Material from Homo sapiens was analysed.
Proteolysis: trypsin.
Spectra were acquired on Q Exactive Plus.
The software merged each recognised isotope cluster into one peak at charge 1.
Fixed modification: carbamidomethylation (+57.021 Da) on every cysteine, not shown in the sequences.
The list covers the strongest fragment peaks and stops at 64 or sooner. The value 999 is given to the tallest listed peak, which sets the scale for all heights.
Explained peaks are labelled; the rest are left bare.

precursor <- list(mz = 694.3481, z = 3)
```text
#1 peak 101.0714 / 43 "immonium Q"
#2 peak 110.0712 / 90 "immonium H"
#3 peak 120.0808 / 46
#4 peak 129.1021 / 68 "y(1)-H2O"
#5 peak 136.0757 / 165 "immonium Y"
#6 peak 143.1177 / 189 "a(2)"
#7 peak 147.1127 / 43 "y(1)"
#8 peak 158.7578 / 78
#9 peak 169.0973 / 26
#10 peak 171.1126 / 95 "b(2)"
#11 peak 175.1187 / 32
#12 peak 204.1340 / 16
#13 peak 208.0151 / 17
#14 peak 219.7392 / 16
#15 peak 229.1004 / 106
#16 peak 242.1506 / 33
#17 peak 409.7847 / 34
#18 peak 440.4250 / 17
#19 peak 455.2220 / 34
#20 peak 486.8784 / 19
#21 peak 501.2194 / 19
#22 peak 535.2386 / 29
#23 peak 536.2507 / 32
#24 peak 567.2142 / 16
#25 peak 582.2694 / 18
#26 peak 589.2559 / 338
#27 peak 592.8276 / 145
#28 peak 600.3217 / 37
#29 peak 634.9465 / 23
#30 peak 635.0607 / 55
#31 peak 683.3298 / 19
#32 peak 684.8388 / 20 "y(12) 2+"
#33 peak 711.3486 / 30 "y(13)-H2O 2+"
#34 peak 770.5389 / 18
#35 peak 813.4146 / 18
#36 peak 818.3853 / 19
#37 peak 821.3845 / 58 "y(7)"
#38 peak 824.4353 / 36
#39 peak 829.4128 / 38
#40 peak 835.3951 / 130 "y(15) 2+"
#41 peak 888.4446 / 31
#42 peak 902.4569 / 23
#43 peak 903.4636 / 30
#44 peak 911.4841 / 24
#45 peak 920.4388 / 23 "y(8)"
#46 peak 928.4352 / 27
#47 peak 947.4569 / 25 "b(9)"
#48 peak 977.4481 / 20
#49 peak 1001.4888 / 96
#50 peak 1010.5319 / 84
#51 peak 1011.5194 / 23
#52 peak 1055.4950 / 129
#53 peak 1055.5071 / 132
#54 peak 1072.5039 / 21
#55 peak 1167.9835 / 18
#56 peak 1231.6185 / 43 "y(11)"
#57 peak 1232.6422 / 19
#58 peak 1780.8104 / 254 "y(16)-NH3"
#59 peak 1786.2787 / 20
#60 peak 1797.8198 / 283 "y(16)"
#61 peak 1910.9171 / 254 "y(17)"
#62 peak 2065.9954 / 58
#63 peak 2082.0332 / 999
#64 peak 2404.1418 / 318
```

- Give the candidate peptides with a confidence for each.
  GLLQDDAHPTLVTYADHSK (very strong)